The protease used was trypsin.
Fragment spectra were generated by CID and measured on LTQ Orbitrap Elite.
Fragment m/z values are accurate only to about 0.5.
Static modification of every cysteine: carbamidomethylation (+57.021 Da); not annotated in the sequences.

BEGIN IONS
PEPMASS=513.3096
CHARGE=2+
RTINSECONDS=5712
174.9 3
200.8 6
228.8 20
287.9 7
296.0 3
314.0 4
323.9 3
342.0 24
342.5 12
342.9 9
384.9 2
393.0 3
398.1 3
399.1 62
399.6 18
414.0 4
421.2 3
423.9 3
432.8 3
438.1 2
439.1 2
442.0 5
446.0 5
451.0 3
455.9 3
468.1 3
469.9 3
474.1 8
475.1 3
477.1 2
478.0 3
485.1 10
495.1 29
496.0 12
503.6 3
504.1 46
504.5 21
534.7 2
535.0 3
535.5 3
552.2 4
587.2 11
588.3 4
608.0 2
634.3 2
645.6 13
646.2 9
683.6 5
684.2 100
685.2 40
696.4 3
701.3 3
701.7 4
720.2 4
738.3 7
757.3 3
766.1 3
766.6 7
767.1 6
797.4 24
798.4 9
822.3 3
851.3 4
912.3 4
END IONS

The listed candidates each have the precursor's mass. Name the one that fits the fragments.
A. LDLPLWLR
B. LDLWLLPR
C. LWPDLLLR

A fits best. b and y ion matches: 15 for A, 10 for B and 5 for C.

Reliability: confident
Peak annotations: y1 = 174.9, y3 = 474.1, y4 = 587.2, y5 = 684.2, y5(2+) = 342.5, y6 = 797.4, y6(2+) = 399.1, y7 = 912.3, b2 = 228.8, b3 = 342.0, b4 = 439.1, b5 = 552.2, b6 = 738.3, b7 = 851.3, b3-H2O = 323.9, b4-H2O = 421.2, b6-H2O = 720.2, a3 = 314.0, precursor-H2O(2+) = 504.1, y3 iso1 = 475.1, y4 iso1 = 588.3, y5 iso1 = 685.2, y6 iso1 = 798.4